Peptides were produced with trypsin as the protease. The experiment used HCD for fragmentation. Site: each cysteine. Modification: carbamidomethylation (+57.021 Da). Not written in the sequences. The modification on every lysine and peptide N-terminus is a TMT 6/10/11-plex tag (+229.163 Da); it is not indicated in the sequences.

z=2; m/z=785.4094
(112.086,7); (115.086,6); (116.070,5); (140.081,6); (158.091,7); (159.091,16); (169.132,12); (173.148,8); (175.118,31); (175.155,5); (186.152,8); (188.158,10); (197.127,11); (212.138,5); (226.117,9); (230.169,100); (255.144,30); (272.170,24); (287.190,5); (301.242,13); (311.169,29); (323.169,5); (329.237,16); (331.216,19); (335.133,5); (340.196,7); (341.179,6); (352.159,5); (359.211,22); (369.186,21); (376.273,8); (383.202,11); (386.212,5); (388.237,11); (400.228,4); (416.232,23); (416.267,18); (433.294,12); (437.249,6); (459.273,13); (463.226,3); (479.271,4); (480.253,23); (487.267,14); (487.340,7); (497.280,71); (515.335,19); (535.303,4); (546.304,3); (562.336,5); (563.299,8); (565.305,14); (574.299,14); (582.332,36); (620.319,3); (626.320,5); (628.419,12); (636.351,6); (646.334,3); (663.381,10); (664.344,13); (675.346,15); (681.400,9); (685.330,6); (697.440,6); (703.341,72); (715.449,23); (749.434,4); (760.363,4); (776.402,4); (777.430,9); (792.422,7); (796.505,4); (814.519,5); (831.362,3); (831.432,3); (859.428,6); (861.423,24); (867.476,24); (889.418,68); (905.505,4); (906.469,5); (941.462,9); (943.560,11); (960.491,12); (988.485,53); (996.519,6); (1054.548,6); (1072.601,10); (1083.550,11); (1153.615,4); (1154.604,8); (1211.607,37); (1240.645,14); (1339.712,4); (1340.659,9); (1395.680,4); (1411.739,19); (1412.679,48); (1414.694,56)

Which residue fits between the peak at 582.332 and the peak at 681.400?
A residue mass of 99.068, that of valine (V), matches the observed gap of 99.068.

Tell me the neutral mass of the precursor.
The calculation (m/z − 1.00728) × 2 returns 1568.804 Da.

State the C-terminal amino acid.
It is arginine (R).

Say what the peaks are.
175.118 y1, 272.170 y2, 386.212 y3, 582.332 y5, 681.400 y6, 867.476 y7, 996.519 y8, 1083.550 y9, 1211.607 y11, 359.211 b1, 416.232 b2, 487.267 b3, 574.299 b4, 703.341 b5, 889.418 b6, 988.485 b7, 158.091 y1-17, 255.144 y2-17, 369.186 y3-17, 565.305 y5-17, 685.330 b5-18, 331.216 a1, 388.237 a2, 459.273 a3, 546.304 a4, 675.346 a5, 861.423 a6, 960.491 a7, 776.402 precursor-18^2, 169.132 int(VP-28), 197.127 int(VP), 311.169 int(PVN), 112.086 R-17 immonium, 159.091 W immonium, 230.169 intact tag

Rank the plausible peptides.
  EGASEWVPVNPR [very strong, 99%]

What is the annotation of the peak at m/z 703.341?
The signal at m/z 703.341 corresponds to b5, namely the first 5 residues (EGASE), charge 1+.